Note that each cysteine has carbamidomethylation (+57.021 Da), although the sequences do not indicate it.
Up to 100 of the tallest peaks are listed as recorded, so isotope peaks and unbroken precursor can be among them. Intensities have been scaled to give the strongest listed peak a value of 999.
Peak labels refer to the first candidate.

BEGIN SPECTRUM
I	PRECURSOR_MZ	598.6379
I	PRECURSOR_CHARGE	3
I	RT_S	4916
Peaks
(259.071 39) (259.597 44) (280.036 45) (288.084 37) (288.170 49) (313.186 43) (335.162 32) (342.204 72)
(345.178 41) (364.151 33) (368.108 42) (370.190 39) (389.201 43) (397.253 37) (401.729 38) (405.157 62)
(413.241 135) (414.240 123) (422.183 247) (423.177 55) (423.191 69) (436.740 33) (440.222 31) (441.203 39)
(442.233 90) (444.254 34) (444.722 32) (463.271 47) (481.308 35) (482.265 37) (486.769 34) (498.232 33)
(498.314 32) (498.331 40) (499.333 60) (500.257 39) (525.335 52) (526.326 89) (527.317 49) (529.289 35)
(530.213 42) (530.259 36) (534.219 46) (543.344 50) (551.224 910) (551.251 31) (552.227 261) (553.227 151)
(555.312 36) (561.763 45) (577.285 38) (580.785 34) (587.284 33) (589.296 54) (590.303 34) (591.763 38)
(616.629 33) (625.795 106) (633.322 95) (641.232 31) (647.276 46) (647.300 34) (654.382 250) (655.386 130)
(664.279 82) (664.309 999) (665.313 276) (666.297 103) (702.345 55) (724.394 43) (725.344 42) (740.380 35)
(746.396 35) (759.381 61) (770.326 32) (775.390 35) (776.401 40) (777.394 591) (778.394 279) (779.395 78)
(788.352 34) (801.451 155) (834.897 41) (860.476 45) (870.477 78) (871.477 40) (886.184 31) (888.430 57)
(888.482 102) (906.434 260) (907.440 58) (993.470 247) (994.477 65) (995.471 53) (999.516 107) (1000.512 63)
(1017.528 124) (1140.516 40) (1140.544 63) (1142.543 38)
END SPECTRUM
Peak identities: y3 (422.183); y4 (551.224); y5 (664.309); y6 (777.394); y6^2+ (389.201); y7 (906.434); y8 (993.470); y9 (1140.544); b3 (342.204); b4 (413.241); b5 (526.326); b6 (654.382); b7 (801.451); b8 (888.482); b9 (1017.528); y3-NH3 (405.157); y5-NH3 (647.276); y6-H2O (759.381); y7-H2O (888.430); y7-H2O^2+ (444.722); y9-H2O^2+ (561.763); y10-H2O^2+ (625.795); b8-H2O (870.477); b9-H2O (999.516); a5 (498.331); int ALQ (313.186); int FSE (364.151); int EALQ (442.233); y4 iso1 (552.227); y4 iso2 (553.227); b6 iso1 (655.386); y5 iso1 (665.313); y6 iso1 (778.394); y6 iso2 (779.395); b8-H2O iso1 (871.477); y7 iso1 (907.440); y8 iso1 (994.477); b9-H2O iso1 (1000.512)
Top hit: IVEALQFSELLESCR (90%)
Chemical formula: C78H128N20O26S | Calculated monoisotopic mass: 1792.9029 Da | Mass error: -6.2 ppm | Backbone bonds with an ion: 10 of 14 | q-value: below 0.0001 | Measured neutral mass: 1792.892 Da

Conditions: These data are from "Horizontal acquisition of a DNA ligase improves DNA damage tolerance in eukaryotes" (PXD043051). The sample was sourced from Adineta vaga. Conditions of this sample: material: whole animal soluble protein extract. Enzyme: trypsin. Measured on timsTOF Pro.